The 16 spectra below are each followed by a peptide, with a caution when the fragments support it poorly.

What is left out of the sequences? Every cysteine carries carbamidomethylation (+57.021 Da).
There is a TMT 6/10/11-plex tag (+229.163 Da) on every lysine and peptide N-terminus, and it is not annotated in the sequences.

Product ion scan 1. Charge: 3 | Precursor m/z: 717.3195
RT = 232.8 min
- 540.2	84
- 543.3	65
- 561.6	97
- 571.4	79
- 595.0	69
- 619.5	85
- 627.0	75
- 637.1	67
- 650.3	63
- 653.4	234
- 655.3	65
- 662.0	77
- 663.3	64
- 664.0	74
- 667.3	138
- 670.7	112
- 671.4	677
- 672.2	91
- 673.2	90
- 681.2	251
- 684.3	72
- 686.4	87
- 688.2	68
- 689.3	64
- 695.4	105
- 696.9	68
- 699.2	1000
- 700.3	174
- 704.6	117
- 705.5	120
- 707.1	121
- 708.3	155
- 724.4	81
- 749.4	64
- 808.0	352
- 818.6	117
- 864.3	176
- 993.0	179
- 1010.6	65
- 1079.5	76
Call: FAM[Oxidation]EPEEFDSDALQEF
Match probability: 60%
Runners-up: none found
Fragment ions: 671.4 -> b9^2+, 724.4 -> b4, 808.0 -> b12^2+, 864.3 -> b13^2+, 993.0 -> b15^2+, 1079.5 -> b7

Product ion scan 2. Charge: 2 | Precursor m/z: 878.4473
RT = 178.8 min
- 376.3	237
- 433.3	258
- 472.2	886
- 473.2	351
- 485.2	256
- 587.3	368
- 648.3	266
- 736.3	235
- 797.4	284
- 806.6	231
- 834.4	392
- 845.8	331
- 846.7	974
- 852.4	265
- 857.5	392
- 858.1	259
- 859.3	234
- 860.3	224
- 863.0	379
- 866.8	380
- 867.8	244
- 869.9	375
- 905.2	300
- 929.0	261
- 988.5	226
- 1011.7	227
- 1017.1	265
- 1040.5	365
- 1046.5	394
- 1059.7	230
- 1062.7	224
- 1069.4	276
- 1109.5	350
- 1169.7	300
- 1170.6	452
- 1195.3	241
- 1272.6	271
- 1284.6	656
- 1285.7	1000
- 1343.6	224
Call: ALAYWGYDDLPSR
Match probability: 98%
Runners-up: none found
Precursor mass error: -1.7 ppm; Explained intensity: 27%; Cleavages seen: 6 of 12
Fragment ions: 433.3 -> y7^2+, 472.2 -> y4, 473.2 -> y4 isotope, 485.2 -> b3, 587.3 -> y5, 648.3 -> b4, 834.4 -> b5, 1169.7 -> b8, 1284.6 -> b9

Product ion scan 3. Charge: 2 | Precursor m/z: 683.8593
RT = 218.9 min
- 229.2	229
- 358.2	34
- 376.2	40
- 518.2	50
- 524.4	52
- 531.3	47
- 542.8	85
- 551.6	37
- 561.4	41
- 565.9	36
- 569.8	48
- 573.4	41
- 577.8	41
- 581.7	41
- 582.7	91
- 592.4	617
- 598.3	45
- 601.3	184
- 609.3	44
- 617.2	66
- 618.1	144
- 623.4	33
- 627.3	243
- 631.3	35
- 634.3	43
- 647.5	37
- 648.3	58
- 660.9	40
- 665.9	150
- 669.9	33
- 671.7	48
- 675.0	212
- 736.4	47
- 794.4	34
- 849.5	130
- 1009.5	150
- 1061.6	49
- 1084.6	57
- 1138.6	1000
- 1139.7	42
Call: ITEYLCEPL
Match probability: 99%
Runners-up: none found
Precursor mass error: -0.9 ppm; Explained intensity: 45%; Cleavages seen: 5 of 8
Fragment ions: 229.2 -> y2, 358.2 -> y3, 518.2 -> y4, 573.4 -> b3, 631.3 -> y5, 675.0 -> p-18^2+, 736.4 -> b4, 794.4 -> y6, 849.5 -> b5, 1009.5 -> b6, 1138.6 -> b7, 1139.7 -> b7 isotope

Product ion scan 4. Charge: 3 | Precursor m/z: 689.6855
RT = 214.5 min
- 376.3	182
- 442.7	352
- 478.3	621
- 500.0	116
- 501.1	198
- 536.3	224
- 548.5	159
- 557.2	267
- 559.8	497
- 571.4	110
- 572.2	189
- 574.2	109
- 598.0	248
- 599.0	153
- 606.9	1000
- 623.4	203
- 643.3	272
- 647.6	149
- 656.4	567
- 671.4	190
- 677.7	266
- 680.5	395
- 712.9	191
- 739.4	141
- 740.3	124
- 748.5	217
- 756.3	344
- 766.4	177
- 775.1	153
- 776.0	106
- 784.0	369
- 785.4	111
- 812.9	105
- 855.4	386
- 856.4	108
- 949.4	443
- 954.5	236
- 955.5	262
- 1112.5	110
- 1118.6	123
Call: DTPELVAYPLPQASSSY
Match probability: 90%
Runners-up: none found
Precursor mass error: -3.1 ppm; Explained intensity: 24%; Cleavages seen: 5 of 16
Fragment ions: 478.3 -> b7^2+, 559.8 -> b8^2+, 739.4 -> y7, 785.4 -> b5, 812.9 -> b13^2+, 949.4 -> y9, 955.5 -> b7, 1112.5 -> y10, 1118.6 -> b8

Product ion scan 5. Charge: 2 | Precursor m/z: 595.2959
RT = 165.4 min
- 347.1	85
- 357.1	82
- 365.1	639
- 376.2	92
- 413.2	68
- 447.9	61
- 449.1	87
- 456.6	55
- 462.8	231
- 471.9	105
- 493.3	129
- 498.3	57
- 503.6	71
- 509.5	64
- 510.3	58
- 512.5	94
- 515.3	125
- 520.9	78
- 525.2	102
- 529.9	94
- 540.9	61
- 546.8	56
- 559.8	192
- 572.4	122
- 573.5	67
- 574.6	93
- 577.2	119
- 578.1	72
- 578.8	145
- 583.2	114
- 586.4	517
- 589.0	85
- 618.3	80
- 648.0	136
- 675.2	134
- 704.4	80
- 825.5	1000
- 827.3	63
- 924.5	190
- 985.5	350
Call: VGEGPGVCW
Match probability: 99%
Runners-up: none found
Precursor mass error: -2.3 ppm; Explained intensity: 51%; Cleavages seen: 4 of 8
Fragment ions: 347.1 -> y2-18, 365.1 -> y2, 498.3 -> b3-17, 515.3 -> b3, 572.4 -> b4, 586.4 -> p-18^2+, 618.3 -> y5, 675.2 -> y6, 825.5 -> b7, 985.5 -> b8

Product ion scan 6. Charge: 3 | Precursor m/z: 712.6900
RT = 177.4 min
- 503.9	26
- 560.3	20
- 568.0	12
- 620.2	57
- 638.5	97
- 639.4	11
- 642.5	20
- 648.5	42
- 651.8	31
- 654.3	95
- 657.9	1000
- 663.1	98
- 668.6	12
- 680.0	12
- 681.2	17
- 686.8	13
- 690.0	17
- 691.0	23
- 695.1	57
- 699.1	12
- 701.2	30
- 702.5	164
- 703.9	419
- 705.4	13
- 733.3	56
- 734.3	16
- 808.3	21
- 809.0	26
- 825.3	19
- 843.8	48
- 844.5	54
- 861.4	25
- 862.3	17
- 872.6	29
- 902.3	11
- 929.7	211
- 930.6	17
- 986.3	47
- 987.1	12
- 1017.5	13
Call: DGM[Oxidation]SAEGLLRQPDAGNIF
Match probability: 90%
Runners-up: none found
Precursor mass error: -1.8 ppm; Explained intensity: 25%; Cleavages seen: 7 of 17
Fragment ions: 560.3 -> b9^2+, 638.5 -> b10^2+, 702.5 -> b11^2+, 733.3 -> y7, 734.3 -> y7 isotope, 843.8 -> b14^2+, 861.4 -> y8, 862.3 -> y8 isotope, 872.6 -> b15^2+, 929.7 -> b16^2+, 986.3 -> b17^2+

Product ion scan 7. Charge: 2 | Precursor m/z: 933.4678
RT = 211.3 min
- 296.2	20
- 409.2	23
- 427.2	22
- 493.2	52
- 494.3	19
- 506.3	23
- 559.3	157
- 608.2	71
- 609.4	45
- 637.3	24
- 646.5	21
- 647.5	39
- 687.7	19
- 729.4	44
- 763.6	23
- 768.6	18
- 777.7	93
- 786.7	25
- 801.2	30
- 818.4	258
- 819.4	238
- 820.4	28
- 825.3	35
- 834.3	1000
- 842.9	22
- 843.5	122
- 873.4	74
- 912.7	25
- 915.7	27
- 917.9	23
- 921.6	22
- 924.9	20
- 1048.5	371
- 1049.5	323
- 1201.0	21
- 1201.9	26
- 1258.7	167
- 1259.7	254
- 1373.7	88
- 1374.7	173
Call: MLQGTCGAPIDPTIY
Match probability: 60%
Runners-up: none found
Fragment ions: 493.2 -> y4, 494.3 -> y4 isotope, 608.2 -> y5, 818.4 -> y7, 1048.5 -> b8, 1258.7 -> b10, 1373.7 -> b11, 1374.7 -> y13-18

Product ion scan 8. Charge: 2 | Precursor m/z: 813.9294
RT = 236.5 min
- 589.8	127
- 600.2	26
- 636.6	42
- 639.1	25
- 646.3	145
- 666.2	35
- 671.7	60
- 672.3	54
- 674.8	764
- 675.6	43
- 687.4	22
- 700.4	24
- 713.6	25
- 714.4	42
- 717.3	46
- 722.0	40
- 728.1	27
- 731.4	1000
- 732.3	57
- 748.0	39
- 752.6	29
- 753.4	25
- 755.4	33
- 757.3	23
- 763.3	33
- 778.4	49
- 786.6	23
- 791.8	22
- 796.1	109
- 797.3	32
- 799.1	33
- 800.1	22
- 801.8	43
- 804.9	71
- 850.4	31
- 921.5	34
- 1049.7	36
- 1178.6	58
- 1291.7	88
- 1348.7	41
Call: ELQSYAQEIGIF
Match probability: 90%
Runners-up: none found
Precursor mass error: -3.8 ppm; Explained intensity: 11%; Cleavages seen: 7 of 11
Fragment ions: 687.4 -> b4, 804.9 -> p-18^2+, 850.4 -> b5, 921.5 -> b6, 1049.7 -> b7, 1178.6 -> b8, 1291.7 -> b9, 1348.7 -> b10

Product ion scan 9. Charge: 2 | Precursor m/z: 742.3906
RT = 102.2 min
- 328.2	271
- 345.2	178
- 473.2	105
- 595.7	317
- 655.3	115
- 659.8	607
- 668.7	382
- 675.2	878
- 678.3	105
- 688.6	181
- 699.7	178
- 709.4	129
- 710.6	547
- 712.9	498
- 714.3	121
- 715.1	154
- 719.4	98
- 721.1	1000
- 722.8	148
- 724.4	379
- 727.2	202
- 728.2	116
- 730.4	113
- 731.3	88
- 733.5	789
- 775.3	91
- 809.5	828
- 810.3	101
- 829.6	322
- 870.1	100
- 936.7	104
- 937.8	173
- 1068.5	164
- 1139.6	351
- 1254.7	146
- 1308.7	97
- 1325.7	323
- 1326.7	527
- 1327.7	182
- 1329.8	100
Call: DAGSDSAKQF
Match probability: 99%
Runners-up: none found
Precursor mass error: -3.6 ppm; Explained intensity: 38%; Cleavages seen: 6 of 9
Fragment ions: 345.2 -> b1, 473.2 -> b3, 595.7 -> b8^2+, 659.8 -> b9^2+, 675.2 -> b5, 733.5 -> p-18^2+, 809.5 -> y5, 810.3 -> y5 isotope, 1068.5 -> y8, 1139.6 -> y9

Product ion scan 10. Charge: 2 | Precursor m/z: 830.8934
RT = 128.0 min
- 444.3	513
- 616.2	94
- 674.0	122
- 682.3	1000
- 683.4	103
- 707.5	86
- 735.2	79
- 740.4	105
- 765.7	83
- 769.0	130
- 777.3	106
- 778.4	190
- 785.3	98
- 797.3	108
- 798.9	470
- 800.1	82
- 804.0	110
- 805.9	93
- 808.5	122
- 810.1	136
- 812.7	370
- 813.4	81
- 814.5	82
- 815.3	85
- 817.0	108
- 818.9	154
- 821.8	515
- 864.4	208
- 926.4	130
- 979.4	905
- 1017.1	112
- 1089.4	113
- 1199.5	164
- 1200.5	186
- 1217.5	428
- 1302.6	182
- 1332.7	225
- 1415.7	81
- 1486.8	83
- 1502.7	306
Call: VDQYEDCYLAR
Match probability: 99%
Runners-up: none found
Precursor mass error: -2.6 ppm; Explained intensity: 60%; Cleavages seen: 9 of 10
Fragment ions: 444.3 -> b2, 682.3 -> y5, 683.4 -> y5 isotope, 735.2 -> b4, 797.3 -> y6, 821.8 -> p-18^2+, 864.4 -> b5, 926.4 -> y7, 979.4 -> b6, 1089.4 -> y8, 1199.5 -> y9-18, 1200.5 -> y9-17, 1217.5 -> y9, 1302.6 -> b8, 1332.7 -> y10, 1415.7 -> b9, 1486.8 -> b10

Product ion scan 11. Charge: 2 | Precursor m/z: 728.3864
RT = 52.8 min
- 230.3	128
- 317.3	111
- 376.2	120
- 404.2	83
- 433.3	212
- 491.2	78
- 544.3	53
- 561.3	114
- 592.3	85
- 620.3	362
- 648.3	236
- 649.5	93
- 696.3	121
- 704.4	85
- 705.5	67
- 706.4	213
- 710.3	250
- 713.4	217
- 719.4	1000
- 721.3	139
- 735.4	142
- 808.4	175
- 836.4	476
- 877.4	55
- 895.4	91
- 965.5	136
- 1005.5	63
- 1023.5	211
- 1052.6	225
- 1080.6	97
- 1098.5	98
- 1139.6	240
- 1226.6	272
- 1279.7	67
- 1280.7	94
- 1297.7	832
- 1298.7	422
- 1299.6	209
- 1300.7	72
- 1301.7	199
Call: SSSETSSQGK
Match probability: 99%
Runners-up: none found
Precursor mass error: -2.5 ppm; Explained intensity: 57%; Cleavages seen: 9 of 9
Fragment ions: 317.3 -> b1, 376.2 -> y1 or a2, 404.2 -> b2, 433.3 -> y2, 491.2 -> b3, 544.3 -> y3-17, 561.3 -> y3, 592.3 -> a4, 620.3 -> b4, 648.3 -> y4, 719.4 -> p-18^2+, 721.3 -> b5, 735.4 -> y5, 808.4 -> b6, 836.4 -> y6, 877.4 -> b7-18, 895.4 -> b7, 965.5 -> y7, 1005.5 -> b8-18, 1023.5 -> b8, 1052.6 -> y8, 1080.6 -> b9, 1139.6 -> y9

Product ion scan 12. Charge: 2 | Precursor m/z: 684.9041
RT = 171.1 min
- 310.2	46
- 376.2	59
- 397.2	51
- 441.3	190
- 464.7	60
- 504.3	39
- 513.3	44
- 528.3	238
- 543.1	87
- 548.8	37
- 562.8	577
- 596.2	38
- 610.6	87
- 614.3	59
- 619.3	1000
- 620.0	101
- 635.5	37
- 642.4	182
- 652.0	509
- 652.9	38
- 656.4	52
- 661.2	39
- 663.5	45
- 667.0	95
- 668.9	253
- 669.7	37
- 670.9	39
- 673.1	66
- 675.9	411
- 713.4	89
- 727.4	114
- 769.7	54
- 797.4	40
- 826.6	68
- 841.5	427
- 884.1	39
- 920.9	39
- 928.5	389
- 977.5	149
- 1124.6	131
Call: NAQVAQSPVLL
Match probability: 99%
Runners-up: none found
Precursor mass error: -2.9 ppm; Explained intensity: 41%; Cleavages seen: 6 of 10
Fragment ions: 397.2 -> b2-18, 441.3 -> y4, 528.3 -> y5, 543.1 -> b3, 614.3 -> a4, 642.4 -> b4, 656.4 -> y6, 675.9 -> p-18^2+, 713.4 -> b5, 727.4 -> y7, 826.6 -> y8, 841.5 -> b6, 928.5 -> b7, 1124.6 -> b9

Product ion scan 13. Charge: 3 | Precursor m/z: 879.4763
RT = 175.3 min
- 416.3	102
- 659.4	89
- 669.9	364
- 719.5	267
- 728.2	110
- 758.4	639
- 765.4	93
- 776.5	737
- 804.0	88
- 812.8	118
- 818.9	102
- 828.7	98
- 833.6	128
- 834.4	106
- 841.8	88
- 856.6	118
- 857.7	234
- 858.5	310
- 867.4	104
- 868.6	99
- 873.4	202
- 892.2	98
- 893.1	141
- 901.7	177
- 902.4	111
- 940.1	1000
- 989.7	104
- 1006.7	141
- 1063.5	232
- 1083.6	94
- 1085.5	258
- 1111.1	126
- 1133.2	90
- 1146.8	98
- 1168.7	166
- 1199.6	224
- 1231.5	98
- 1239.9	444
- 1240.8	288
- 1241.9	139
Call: AAVN[Ammonia-loss]GLWGKVNPDDVGGEALGR
Match probability: 70%
Runners-up: none found
Fragment ions: 416.3 -> y4, 659.4 -> y7, 669.9 -> b9^2+, 719.5 -> b10^2+, 758.4 -> y8, 776.5 -> b11^2+, 828.7 -> y14^2+, 873.4 -> y9, 940.1 -> b14^2+, 989.7 -> b15^2+, 1006.7 -> y17^2+, 1083.6 -> y19^2+, 1085.5 -> y11, 1111.1 -> b18^2+, 1133.2 -> y20^2+, 1146.8 -> b19^2+, 1168.7 -> y21^2+, 1199.6 -> y12

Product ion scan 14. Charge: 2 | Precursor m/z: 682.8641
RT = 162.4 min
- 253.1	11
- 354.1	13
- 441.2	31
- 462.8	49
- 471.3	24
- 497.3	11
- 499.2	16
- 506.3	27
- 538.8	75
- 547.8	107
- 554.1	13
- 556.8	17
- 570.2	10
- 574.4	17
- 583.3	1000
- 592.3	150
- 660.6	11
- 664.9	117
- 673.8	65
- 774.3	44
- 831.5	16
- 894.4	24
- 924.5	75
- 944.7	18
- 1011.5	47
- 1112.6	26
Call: QLPQDLSTAY
Match probability: 90%
Runners-up: none found
Precursor mass error: -3.7 ppm; Explained intensity: 16%; Cleavages seen: 4 of 9
Fragment ions: 253.1 -> y2, 354.1 -> y3, 441.2 -> y4, 471.3 -> b2, 673.8 -> p-18^2+, 894.4 -> y8, 924.5 -> b6, 1011.5 -> b7, 1112.6 -> b8

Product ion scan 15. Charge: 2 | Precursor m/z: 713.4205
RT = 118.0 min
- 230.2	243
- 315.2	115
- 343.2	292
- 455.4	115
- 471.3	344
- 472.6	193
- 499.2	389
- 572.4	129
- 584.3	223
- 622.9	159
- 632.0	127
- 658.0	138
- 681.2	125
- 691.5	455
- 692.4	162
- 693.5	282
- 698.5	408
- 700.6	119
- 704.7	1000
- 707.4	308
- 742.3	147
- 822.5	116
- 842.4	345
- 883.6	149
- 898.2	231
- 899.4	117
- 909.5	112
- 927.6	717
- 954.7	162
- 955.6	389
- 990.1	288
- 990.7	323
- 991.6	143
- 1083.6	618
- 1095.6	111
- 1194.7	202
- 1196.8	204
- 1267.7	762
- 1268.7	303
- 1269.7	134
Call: LQLNTQPAVGR
Match probability: 99%
Runners-up: none found
Precursor mass error: -2.7 ppm; Explained intensity: 48%; Cleavages seen: 7 of 10
Fragment ions: 315.2 -> a1, 343.2 -> b1, 471.3 -> b2, 499.2 -> y5, 584.3 -> b3, 698.5 -> b4, 704.7 -> p-18^2+, 842.4 -> y8, 909.5 -> b6-18, 927.6 -> b6, 955.6 -> y9, 1083.6 -> y10, 1095.6 -> b8, 1194.7 -> b9

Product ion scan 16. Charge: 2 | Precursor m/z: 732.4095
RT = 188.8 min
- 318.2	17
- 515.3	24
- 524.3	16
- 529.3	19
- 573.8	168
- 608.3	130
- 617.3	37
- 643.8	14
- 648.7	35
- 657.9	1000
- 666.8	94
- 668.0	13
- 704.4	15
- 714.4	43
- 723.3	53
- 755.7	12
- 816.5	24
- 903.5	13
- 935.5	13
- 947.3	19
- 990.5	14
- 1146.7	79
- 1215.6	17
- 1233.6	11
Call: SLVEASSSGVSVL
Match probability: 90%
Runners-up: none found
Precursor mass error: -2.5 ppm; Explained intensity: 13%; Cleavages seen: 6 of 12
Fragment ions: 318.2 -> y3, 529.3 -> b3, 723.3 -> p-18^2+, 816.5 -> b6, 903.5 -> b7, 990.5 -> b8, 1146.7 -> b10, 1215.6 -> b11-18, 1233.6 -> b11

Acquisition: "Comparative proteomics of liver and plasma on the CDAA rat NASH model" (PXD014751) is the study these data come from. The sample was prepared from Rattus norvegicus. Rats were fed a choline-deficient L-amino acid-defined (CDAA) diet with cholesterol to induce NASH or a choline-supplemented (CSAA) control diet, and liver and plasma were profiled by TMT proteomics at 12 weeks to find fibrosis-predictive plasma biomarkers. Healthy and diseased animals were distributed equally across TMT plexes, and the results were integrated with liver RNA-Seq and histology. Experimental condition: strain: Han Wistar (RjHan:WI); time: 12 weeks on diet; diet: CDAA and CSAA animals mixed in one TMT plex. The digest was prepared with trypsin. These are CID spectra acquired on Orbitrap Fusion Lumos. Low-resolution MS/MS; allow 0.5 m/z on fragment masses.